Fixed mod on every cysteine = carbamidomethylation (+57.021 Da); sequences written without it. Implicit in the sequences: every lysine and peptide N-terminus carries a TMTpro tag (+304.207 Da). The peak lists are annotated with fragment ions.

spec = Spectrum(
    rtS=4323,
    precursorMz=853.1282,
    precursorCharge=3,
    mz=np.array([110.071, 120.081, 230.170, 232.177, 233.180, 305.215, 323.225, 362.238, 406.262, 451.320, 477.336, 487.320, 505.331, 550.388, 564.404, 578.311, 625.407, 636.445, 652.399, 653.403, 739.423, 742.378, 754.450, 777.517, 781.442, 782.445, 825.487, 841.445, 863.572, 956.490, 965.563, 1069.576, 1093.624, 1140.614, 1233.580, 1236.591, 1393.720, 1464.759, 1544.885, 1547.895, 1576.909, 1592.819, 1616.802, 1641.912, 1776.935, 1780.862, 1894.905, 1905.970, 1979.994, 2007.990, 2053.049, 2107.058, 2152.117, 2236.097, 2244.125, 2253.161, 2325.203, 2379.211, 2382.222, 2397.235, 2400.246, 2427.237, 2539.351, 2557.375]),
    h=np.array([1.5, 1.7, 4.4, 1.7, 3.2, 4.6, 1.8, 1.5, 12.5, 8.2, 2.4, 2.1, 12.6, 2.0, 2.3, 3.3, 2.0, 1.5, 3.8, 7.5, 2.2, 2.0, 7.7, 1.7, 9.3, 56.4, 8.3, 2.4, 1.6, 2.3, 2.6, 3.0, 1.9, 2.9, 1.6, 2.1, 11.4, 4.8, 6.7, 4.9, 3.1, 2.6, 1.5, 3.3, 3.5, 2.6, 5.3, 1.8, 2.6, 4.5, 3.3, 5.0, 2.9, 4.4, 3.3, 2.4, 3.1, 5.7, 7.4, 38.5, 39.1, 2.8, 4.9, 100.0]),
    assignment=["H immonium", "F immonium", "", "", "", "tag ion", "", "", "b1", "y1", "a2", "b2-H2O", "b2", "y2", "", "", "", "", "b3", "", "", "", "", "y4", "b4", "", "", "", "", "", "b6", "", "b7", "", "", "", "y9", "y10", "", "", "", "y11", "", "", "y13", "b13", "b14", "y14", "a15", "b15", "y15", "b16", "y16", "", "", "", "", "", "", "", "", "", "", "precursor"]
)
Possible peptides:
#1 TVFEALQAPACHENLVK + a sodium ion in place of a proton (+21.982 Da) (site open), 90%
From protein: AP-2 complex subunit alpha-2 (Ap2a2, P18484)
Species: Rattus norvegicus
Precursor neutral mass: 2556.363 Da

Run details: Sampled organism(s): Rattus norvegicus. Sample details: material: hippocampus; time: aged (70 weeks old at start); tmt mix: ethanol gavage and water gavage rats; fraction: 8. Digestion: trypsin. Which instrument? Q Exactive HF.